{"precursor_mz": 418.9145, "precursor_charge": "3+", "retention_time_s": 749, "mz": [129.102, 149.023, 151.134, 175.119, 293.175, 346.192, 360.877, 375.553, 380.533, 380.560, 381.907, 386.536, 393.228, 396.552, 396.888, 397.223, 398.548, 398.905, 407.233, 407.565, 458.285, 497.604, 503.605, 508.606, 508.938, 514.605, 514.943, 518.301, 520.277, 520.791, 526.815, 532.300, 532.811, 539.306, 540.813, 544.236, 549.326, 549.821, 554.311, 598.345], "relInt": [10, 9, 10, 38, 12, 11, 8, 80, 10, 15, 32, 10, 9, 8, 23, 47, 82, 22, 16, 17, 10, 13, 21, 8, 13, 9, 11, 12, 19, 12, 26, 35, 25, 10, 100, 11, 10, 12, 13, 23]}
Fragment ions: 175.119 (y1 +R), 539.306 (y4 +NIH), 549.821 (y8²⁺), 540.813 (b8²⁺), 407.233 (b6-NH3²⁺), 532.300 (b8-NH3²⁺)
Match: RRFQKNIHR - 90%
PTMs: none
Mass error: -0.1 ppm
Cleavages seen: 3 of 8
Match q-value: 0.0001
Species: Homo sapiens
Neutral mass: 1253.722 Da
Order taken from the database: R2-K5, N6-H8

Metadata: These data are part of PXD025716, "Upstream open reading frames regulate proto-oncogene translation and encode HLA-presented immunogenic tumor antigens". This sample is of Homo sapiens origin. Experimental condition: material: CD34-enriched hematopoietic progenitor cells from mobilized blood; clinical group: benign (no hematological malignancy); extract: HLA class I peptides (W6/32 immunoaffinity); method: nano-LC-MS/MS, Orbitrap Fusion Lumos, CID, positive. The analysis was done without digesting the sample with a protease. Fragmentation mode: CID.